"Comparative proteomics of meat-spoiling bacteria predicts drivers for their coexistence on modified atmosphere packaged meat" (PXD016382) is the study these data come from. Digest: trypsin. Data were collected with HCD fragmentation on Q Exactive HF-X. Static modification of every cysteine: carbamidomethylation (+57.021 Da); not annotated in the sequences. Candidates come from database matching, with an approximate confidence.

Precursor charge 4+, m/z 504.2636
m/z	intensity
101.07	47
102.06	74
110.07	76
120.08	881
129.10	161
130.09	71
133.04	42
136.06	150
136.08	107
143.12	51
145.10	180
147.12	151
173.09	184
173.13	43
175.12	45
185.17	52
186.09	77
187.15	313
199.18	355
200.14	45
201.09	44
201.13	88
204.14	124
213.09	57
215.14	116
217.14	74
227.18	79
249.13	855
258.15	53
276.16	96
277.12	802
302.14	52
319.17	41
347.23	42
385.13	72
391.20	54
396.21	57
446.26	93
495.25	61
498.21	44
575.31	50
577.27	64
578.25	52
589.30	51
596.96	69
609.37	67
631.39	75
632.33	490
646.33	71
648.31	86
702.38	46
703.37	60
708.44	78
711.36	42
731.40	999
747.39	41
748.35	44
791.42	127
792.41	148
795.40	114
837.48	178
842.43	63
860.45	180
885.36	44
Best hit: IISCHIGNGASICAIKDGK [90%]
Chemical formula: C84H144N26O27S2
Theoretical neutral mass: 2013.0136 Da
Share of listed intensity explained: 16%
Protein: Acetate kinase (ackA, A0A1D2LLN0)
Location: 203-221
Taxon: Brochothrix thermosphacta
Measured neutral mass: 2013.025 Da
Order not shown by the fragments: S3-H5, I6-I12, A14-K16
Peaks accounted for:
| m/z | ion |
|---|---|
| 110.07 | immonium H |
| 129.10 | y1-H2O |
| 130.09 | y1-NH3 |
| 133.04 | immonium C(cam) |
| 147.12 | y1 |
| 199.18 | a2 |
| 204.14 | y2 |
| 227.18 | b2 |
| 302.14 | y3-NH3 |
| 319.17 | y3 |
| 396.21 | y7^2 |
| 631.39 | y6 |
| 702.38 | y14^2 |
| 791.42 | y7 |
Likely interfering peptide: FEVGEGIEK/2 at m/z 504.26, with y2 276.16, b2 277.12, y5 575.31, y6 632.33, y7 731.40, y8 860.45